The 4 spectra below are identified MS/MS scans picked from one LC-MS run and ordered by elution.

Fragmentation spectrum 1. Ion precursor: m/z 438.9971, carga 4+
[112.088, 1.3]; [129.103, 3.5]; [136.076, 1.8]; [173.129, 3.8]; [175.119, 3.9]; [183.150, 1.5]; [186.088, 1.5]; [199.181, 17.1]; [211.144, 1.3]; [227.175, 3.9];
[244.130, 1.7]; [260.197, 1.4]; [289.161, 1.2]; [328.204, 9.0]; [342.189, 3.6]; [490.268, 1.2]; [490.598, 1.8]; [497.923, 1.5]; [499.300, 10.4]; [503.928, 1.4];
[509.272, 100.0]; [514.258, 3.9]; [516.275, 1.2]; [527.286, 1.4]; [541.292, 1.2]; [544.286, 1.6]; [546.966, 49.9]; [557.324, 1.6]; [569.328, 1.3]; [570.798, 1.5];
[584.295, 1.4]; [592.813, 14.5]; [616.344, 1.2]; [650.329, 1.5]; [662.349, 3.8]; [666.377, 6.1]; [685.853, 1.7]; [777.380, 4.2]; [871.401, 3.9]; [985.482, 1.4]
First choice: LLGQRPGPYDRPIGGR picked at isotope +1 [strong]
Calculated mass: 1750.9591 Da
Intensity explained: 84%
Protein match: Heterogeneous nuclear ribonucleoprotein H3 (HNRNPH3, P31942)
Protein positions: 106-121
What each peak is:
[112.088, 1.3] = immonium R-NH3; [129.103, 3.5] = unassigned; [136.076, 1.8] = immonium Y; [173.129, 3.8] = unassigned; [175.119, 3.9] = y1; [183.150, 1.5] = int PI-CO; [186.088, 1.5] = int GQ; [199.181, 17.1] = a2; [211.144, 1.3] = int PI; [227.175, 3.9] = b2;
[244.130, 1.7] = unassigned; [260.197, 1.4] = unassigned; [289.161, 1.2] = y3; [328.204, 9.0] = y6^2+; [342.189, 3.6] = int GQR; [490.268, 1.2] = y13^3+; [490.598, 1.8] = y13^3+ iso1; [497.923, 1.5] = unassigned; [499.300, 10.4] = y5; [503.928, 1.4] = unassigned;
[509.272, 100.0] = y14^3+; [514.258, 3.9] = unassigned; [516.275, 1.2] = unassigned; [527.286, 1.4] = unassigned; [541.292, 1.2] = unassigned; [544.286, 1.6] = y10^2+; [546.966, 49.9] = y15^3+; [557.324, 1.6] = unassigned; [569.328, 1.3] = unassigned; [570.798, 1.5] = unassigned;
[584.295, 1.4] = y11-NH3^2+; [592.813, 14.5] = y11^2+; [616.344, 1.2] = unassigned; [650.329, 1.5] = unassigned; [662.349, 3.8] = y12-NH3^2+; [666.377, 6.1] = unassigned; [685.853, 1.7] = unassigned; [777.380, 4.2] = unassigned; [871.401, 3.9] = unassigned; [985.482, 1.4] = unassigned

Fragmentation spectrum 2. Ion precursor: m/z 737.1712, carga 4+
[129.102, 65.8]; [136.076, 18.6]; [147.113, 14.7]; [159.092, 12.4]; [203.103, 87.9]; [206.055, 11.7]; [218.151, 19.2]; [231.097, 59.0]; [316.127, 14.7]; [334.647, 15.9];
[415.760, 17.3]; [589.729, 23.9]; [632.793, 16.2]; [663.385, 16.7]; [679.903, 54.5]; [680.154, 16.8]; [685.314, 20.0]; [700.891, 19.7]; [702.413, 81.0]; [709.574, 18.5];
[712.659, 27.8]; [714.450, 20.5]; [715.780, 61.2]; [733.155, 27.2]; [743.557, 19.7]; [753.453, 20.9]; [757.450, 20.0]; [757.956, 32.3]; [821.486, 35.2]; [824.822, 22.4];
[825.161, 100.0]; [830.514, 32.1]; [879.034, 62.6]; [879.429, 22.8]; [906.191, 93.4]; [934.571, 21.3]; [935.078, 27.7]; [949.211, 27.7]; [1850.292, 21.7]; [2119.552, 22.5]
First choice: TEGWSKNFKLLQSQLQVKKAALTQAK [strong]
Calculated mass: 2944.6498 Da
Intensity explained: 41%
Protein match: Splicing factor 45 (RBM17, Q96I25)
Protein positions: 16-41
What each peak is:
[129.102, 65.8] = y1-H2O; [136.076, 18.6] = unassigned; [147.113, 14.7] = y1; [159.092, 12.4] = immonium W; [203.103, 87.9] = a2; [206.055, 11.7] = unassigned; [218.151, 19.2] = y2; [231.097, 59.0] = b2; [316.127, 14.7] = unassigned; [334.647, 15.9] = unassigned;
[415.760, 17.3] = y8^2+; [589.729, 23.9] = unassigned; [632.793, 16.2] = unassigned; [663.385, 16.7] = unassigned; [679.903, 54.5] = unassigned; [680.154, 16.8] = unassigned; [685.314, 20.0] = unassigned; [700.891, 19.7] = unassigned; [702.413, 81.0] = y7; [709.574, 18.5] = unassigned;
[712.659, 27.8] = unassigned; [714.450, 20.5] = unassigned; [715.780, 61.2] = unassigned; [733.155, 27.2] = unassigned; [743.557, 19.7] = unassigned; [753.453, 20.9] = unassigned; [757.450, 20.0] = y14^2+; [757.956, 32.3] = y14^2+ iso1; [821.486, 35.2] = y15^2+; [824.822, 22.4] = y22^3+;
[825.161, 100.0] = unassigned; [830.514, 32.1] = y8; [879.034, 62.6] = unassigned; [879.429, 22.8] = unassigned; [906.191, 93.4] = unassigned; [934.571, 21.3] = y17^2+; [935.078, 27.7] = y17^2+ iso1; [949.211, 27.7] = unassigned; [1850.292, 21.7] = unassigned; [2119.552, 22.5] = unassigned

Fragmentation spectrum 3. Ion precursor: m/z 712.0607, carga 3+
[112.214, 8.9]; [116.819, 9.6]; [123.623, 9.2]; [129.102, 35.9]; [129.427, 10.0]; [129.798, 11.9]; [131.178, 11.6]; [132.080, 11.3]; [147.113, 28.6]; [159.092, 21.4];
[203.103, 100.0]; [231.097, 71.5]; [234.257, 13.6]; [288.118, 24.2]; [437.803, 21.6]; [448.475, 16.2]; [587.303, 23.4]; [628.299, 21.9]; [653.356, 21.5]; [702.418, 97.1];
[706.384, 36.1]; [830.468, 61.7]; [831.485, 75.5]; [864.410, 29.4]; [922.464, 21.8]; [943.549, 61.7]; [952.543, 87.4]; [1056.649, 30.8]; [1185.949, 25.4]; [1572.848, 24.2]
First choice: TEGWSKNFKLLQSQLQVK [strong]
Calculated mass: 2133.1582 Da
Intensity explained: 66%
Protein match: Splicing factor 45 (RBM17, Q96I25)
Protein positions: 16-33
What each peak is:
[112.214, 8.9] = unassigned; [116.819, 9.6] = unassigned; [123.623, 9.2] = unassigned; [129.102, 35.9] = y1-H2O; [129.427, 10.0] = unassigned; [129.798, 11.9] = unassigned; [131.178, 11.6] = unassigned; [132.080, 11.3] = unassigned; [147.113, 28.6] = y1; [159.092, 21.4] = immonium W;
[203.103, 100.0] = a2; [231.097, 71.5] = b2; [234.257, 13.6] = unassigned; [288.118, 24.2] = b3; [437.803, 21.6] = unassigned; [448.475, 16.2] = unassigned; [587.303, 23.4] = b10-H2O^2+; [628.299, 21.9] = unassigned; [653.356, 21.5] = unassigned; [702.418, 97.1] = y6;
[706.384, 36.1] = prec-NH3^3+; [830.468, 61.7] = y7; [831.485, 75.5] = unassigned; [864.410, 29.4] = unassigned; [922.464, 21.8] = unassigned; [943.549, 61.7] = y8; [952.543, 87.4] = y16^2+; [1056.649, 30.8] = y9; [1185.949, 25.4] = unassigned; [1572.848, 24.2] = unassigned

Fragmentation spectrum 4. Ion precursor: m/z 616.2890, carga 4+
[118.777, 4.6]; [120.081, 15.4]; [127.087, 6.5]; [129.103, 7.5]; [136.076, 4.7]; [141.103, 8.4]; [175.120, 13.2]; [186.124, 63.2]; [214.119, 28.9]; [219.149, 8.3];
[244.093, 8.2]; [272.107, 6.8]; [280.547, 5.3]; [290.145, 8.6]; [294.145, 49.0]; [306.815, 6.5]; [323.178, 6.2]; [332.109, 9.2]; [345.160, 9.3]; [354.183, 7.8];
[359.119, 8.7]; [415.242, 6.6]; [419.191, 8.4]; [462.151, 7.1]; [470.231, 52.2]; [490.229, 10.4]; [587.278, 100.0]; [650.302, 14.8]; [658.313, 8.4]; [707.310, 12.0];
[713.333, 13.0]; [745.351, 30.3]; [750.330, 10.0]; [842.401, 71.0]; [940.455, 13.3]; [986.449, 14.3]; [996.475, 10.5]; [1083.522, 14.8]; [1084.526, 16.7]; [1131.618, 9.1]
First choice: NVMSAFGLTDDQVSGPPSAPAEDR picked at isotope +1 [strong]
Calculated mass: 2460.1227 Da
Intensity explained: 81%
Protein match: Protein TFG (TFG, Q92734)
Protein positions: 180-203
What each peak is:
[118.777, 4.6] = unassigned; [120.081, 15.4] = immonium F; [127.087, 6.5] = unassigned; [129.103, 7.5] = unassigned; [136.076, 4.7] = unassigned; [141.103, 8.4] = unassigned; [175.120, 13.2] = y1; [186.124, 63.2] = a2; [214.119, 28.9] = b2; [219.149, 8.3] = unassigned;
[244.093, 8.2] = int DQ; [272.107, 6.8] = unassigned; [280.547, 5.3] = unassigned; [290.145, 8.6] = y2; [294.145, 49.0] = y5^2+; [306.815, 6.5] = unassigned; [323.178, 6.2] = unassigned; [332.109, 9.2] = int TDD; [345.160, 9.3] = b3; [354.183, 7.8] = unassigned;
[359.119, 8.7] = int DDQ; [415.242, 6.6] = unassigned; [419.191, 8.4] = y3; [462.151, 7.1] = unassigned; [470.231, 52.2] = y9^2+; [490.229, 10.4] = y4; [587.278, 100.0] = y5; [650.302, 14.8] = b6; [658.313, 8.4] = y6; [707.310, 12.0] = b7;
[713.333, 13.0] = y14^2+; [745.351, 30.3] = y7; [750.330, 10.0] = unassigned; [842.401, 71.0] = y8; [940.455, 13.3] = unassigned; [986.449, 14.3] = unassigned; [996.475, 10.5] = y10; [1083.522, 14.8] = y11; [1084.526, 16.7] = y11 iso1; [1131.618, 9.1] = unassigned

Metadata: Organism: Homo sapiens. Digestion: trypsin. Fragmentation used: HCD.